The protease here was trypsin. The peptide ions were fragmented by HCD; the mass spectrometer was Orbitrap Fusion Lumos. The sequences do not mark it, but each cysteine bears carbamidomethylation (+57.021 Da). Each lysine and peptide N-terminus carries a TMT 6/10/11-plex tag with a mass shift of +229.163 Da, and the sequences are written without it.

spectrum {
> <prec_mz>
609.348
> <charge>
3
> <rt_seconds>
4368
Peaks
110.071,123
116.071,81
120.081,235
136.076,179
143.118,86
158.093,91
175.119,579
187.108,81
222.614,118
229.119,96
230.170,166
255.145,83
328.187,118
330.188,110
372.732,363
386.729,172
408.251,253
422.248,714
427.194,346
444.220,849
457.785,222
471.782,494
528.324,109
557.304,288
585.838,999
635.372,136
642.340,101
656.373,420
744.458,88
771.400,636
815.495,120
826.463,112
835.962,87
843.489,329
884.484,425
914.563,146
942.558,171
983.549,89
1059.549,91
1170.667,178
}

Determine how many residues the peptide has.
Length: 15 residues.

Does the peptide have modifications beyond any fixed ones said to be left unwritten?
No, nothing to report.

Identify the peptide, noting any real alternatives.
RSEGIAVIDVLPGDR (0.99)

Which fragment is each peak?
* 175.119 = y1
* 444.220 = y4
* 222.614 = y4++
* 557.304 = y5
* 656.373 = y6
* 771.400 = y7
* 884.484 = y8
* 983.549 = y9
* 330.188 = b4++
* 386.729 = b5++
* 843.489 = b6
* 422.248 = b6++
* 942.558 = b7
* 471.782 = b7++
* 528.324 = b8++
* 1170.667 = b9
* 585.838 = b9++
* 635.372 = b10++
* 826.463 = b14++
* 158.093 = y1-NH3
* 427.194 = y4-NH3
* 642.340 = b4-NH3
* 815.495 = a6
* 914.563 = a7
* 229.119 = internal-ID
* 328.187 = internal-VID
* 230.170 = tag ion